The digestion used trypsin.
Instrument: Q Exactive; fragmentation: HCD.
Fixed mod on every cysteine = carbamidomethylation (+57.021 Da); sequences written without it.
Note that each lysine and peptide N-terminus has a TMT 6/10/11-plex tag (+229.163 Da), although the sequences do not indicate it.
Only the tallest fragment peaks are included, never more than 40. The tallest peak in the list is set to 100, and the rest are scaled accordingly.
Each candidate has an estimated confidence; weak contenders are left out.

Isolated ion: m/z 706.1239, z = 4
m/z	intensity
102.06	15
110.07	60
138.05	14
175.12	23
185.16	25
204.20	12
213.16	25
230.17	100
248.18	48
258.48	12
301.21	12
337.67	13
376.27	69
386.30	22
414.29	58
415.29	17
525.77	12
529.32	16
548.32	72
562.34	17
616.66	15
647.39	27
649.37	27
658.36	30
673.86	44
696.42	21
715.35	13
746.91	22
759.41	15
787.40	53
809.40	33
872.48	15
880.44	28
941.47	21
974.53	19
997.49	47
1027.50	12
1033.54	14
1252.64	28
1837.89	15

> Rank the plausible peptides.
GLEEEPGHGKPEEPTEVGDK
Chance of being right: 0.99

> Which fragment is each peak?
102.06 (E immonium), 110.07 (H immonium), 230.17 (intact tag), 376.27 (y1+), 529.32 (b3+), 548.32 (y3+), 616.66 (b13+++), 647.39 (y4+), 658.36 (b4+), 746.91 (b10++), 759.41 (y5-NH3+), 787.40 (b5+), 872.48 (y12++), 941.47 (b7+), 974.53 (y7+)

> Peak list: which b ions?
b3, b4, b5, b7, b10 and b13.

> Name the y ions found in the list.
y1, y3, y4, y7 and y12.

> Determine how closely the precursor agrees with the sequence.
Taking 706.1260 as the calculated m/z, the error equals -3.0 ppm.